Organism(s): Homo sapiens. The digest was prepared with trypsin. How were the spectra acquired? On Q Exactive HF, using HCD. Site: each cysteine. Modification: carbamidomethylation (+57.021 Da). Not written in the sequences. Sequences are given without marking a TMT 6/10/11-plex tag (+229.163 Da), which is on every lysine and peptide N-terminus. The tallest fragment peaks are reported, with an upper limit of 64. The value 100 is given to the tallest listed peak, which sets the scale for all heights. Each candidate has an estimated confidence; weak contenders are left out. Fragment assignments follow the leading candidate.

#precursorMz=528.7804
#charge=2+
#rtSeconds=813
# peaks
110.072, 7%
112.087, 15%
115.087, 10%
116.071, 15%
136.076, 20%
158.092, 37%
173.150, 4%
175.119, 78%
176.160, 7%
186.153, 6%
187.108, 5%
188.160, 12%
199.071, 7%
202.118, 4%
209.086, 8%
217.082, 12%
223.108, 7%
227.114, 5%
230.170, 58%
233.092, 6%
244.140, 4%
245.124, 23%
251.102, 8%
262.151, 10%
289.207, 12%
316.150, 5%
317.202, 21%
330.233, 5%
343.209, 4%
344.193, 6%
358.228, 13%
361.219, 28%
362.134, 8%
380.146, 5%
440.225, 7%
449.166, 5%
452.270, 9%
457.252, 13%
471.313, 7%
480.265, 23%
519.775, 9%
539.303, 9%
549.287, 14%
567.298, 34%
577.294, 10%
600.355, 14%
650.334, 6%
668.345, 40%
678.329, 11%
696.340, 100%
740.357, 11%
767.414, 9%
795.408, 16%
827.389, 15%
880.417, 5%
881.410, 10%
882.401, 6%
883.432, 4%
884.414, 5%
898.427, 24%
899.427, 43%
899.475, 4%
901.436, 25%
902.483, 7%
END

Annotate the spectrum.
- imm. R-NH3, 112.087
- imm. Y, 136.076
- y1-NH3+, 158.092
- y1+, 175.119
- VS internal, 187.108
- SE-H2O internal, 199.071
- SE internal, 217.082
- YS-CO internal, 223.108
- whole tag, 230.170
- YS-H2O internal, 233.092
- y2-H2O+, 244.140
- y2-NH3+, 245.124
- YS internal, 251.102
- y2+, 262.151
- a1+, 289.207
- SEV internal, 316.150
- b1+, 317.202
- y3-H2O+, 343.209
- y3-NH3+, 344.193
- y3+, 361.219
- YSE-H2O internal, 362.134
- YSE internal, 380.146
- a2+, 452.270
- b2+, 480.265
- precursor-H2O++, 519.775
- a3+, 539.303
- b3-H2O+, 549.287
- b3+, 567.298
- y5+, 577.294
- a4+, 668.345
- b4-H2O+, 678.329
- b4+, 696.340
- y6+, 740.357
- a5+, 767.414
- b5+, 795.408

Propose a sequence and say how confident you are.
SYSEVSR, probability 0.99

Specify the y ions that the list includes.
y1, y2, y3, y5 and y6.

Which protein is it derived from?
Starch-binding domain-containing protein 1 (STBD1, O95210), residues 136 to 142.

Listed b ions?
b1, b2, b3, b4 and b5.